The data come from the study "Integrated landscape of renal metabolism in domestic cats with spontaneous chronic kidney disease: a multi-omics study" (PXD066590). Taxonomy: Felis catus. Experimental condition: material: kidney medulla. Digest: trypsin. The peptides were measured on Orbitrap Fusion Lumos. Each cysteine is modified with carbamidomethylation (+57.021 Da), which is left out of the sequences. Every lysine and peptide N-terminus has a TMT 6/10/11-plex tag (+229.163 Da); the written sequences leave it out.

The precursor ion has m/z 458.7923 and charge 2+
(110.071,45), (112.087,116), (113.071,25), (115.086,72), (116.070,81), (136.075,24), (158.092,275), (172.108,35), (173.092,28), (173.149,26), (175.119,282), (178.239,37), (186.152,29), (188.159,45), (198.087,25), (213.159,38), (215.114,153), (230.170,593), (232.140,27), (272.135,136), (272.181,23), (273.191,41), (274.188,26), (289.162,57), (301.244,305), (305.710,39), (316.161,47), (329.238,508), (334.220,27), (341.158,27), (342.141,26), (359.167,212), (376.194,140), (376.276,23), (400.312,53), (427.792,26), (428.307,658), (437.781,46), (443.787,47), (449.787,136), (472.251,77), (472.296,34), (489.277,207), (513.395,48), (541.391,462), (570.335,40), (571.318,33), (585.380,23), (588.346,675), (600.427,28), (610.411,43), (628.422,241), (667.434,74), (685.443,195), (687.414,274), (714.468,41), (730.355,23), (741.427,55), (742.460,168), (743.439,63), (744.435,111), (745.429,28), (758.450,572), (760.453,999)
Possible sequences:
1. VVISGGR 99%
Modified residues: only the fixed ones; Monoisotopic mass: 915.5705 Da; Error: -0.4 ppm; Matched intensity: 66%; Observed mass: 915.570 Da
Assignments: 588.346 (y6), 428.307 (b2), 230.170 (cleaved tag), 329.238 (b1), 541.391 (b3), 301.244 (a1), 175.119 (y1), 158.092 (y1-17), 628.422 (b4), 359.167 (y4-17), 489.277 (y5), 685.443 (b5), 742.460 (b6), 215.114 (y2-17), 376.194 (y4), 272.135 (y3-17), 449.787 (prec-18^2), 112.087 (imm. R-17), 472.251 (y5-17), 667.434 (b5-18), 289.162 (y3), 400.312 (a2), 513.395 (a3), 610.411 (b4-18), 714.468 (a6), 570.335 (y6-18), 213.159 (int. VI), 571.318 (y6-17), 600.427 (a4), 232.140 (y2)